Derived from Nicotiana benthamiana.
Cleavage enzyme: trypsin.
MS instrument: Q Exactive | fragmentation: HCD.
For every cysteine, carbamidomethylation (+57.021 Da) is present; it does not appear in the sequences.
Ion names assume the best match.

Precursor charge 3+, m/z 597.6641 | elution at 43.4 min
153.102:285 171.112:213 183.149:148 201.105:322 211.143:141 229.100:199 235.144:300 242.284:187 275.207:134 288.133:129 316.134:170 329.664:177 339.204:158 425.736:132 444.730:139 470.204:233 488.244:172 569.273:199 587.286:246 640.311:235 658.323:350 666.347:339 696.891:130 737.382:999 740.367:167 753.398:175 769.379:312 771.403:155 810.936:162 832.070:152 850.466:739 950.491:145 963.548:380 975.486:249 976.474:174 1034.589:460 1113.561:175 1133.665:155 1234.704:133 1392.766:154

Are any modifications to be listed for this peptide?
No, none to report.

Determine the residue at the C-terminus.
Lysine, symbol K.

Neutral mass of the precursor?
Multiplying (m/z − 1.00728) by 3 gives a neutral mass of 1789.970 Da.

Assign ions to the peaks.
275.207 [y(2) +KK] | 666.347 [y(5) +DEF] | 737.382 [y(6) +A] | 850.466 [y(7) +L] | 425.736 [y(7)^2] | 963.548 [y(8) +L] | 1034.589 [y(9) +A] | 1133.665 [y(10) +V] | 1234.704 [y(11) +T] | 1392.766 [y(13) +SA] | 696.891 [y(13)^2] | 810.936 [y(15)^2 +PM] | 171.112 [b(2) +GL] | 658.323 [b(7)] | 753.398 [y(14)-H2O^2] | 153.102 [b(2)-H2O] | 640.311 [b(7)-H2O] | 183.149 [int. LP-CO] | 201.105 [int. PM-CO] | 211.143 [int. LP] | 229.100 [int. PM] | 316.134 [int. PMS] | 587.286 [int. PMSATV]

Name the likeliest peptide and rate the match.
GLPMSATVALLADEFKK
Est. probability: 0.99

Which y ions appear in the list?
y2, y5, y6, y7, y8, y9, y10, y11, y13 and y15.

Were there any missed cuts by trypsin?
1; cleavage was missed after K16.

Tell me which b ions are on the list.
b2 and b7.